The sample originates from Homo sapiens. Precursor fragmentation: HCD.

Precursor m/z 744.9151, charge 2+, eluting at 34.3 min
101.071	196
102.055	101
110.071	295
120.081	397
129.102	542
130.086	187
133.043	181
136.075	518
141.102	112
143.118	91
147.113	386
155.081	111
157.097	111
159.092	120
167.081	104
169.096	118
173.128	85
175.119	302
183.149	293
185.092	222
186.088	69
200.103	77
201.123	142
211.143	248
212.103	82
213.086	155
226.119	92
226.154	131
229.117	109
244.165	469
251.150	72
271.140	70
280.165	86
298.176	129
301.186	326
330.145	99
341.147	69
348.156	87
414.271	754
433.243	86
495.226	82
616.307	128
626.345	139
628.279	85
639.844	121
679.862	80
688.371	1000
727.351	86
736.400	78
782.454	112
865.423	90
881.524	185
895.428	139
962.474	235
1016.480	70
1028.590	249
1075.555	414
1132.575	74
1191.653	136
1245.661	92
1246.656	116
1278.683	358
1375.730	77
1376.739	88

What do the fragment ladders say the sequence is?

The precursor appears at m/z 744.9151 with charge 2+; its neutral mass is 1487.816 Da.

y series from the C-terminal end, starting value H2O + H+ (19.018):
y1 147.113: +128.095 = K
y2 244.165: +97.052 = P
y3 301.186: +57.021 = G
y4 414.271: +113.085 = L/I
y6 626.345: +212.074 = maybe D + P; order not shown
y7 782.454: +156.109 = R
y8 881.524: +99.070 = V
y9 1028.590: +147.066 = F
y10 1191.653: +163.063 = Y
y11 1278.683: +87.030 = S
y12 1375.730: +97.047 = P
What remains between the final y ion and the whole peptide (MH+)? 113.09 = L/I

b ions read from the N-terminal end; the starting point is a proton (1.007):
b2 211.143: +210.136 = maybe L/I + P; order not shown
b3 298.176: +87.033 = S
b ion 1075.555: +777.379 = a stretch that the mass alone does not identify
b ion 1245.661: +170.106 = maybe A + V, or G + L/I; order not shown
From the last b ion to the whole peptide (MH+, less water): 225.15 = maybe K + P; order not shown

The steps fix LPSYFVR{212.074}LGPK, where a mass stands for residues that they leave open. I and L are not distinguished.

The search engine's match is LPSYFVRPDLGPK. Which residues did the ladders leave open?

Gap 212.074 -> PD (212.080)
Its calculated mass is 1487.814 Da, and the precursor gives 1487.816.

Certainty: 99%
Fragment annotation: 120.08 [imm(F)], 129.10 [y(1)-H2O], 130.09 [y(1)-NH3], 136.08 [imm(Y)], 147.11 [y(1)], 155.08 [internal GP], 157.10 [internal PS-CO], 167.08 [internal PS-H2O], 183.15 [a(2)], 185.09 [internal PS], 201.12 [internal DL-CO], 211.14 [b(2)], 213.09 [internal PD], 226.15 [y(2)-H2O], 229.12 [internal DL], 244.17 [y(2)], 280.17 [b(3)-H2O], 298.18 [b(3)], 301.19 [y(3)], 330.15 [internal PSY-H2O], 348.16 [internal PSY], 414.27 [y(4)], 495.23 [internal PSYF], 626.35 [y(6)], 639.84 [y(11)(2+)], 679.86 [y(12)-NH3(2+)], 688.37 [y(12)(2+)], 736.40 [parent-NH3(2+)], 782.45 [y(7)], 881.52 [y(8)], 1028.59 [y(9)], 1075.56 [b(9)], 1191.65 [y(10)], 1245.66 [b(11)], 1246.66 [b(11) iso1], 1278.68 [y(11)], 1375.73 [y(12)], 1376.74 [y(12) iso1]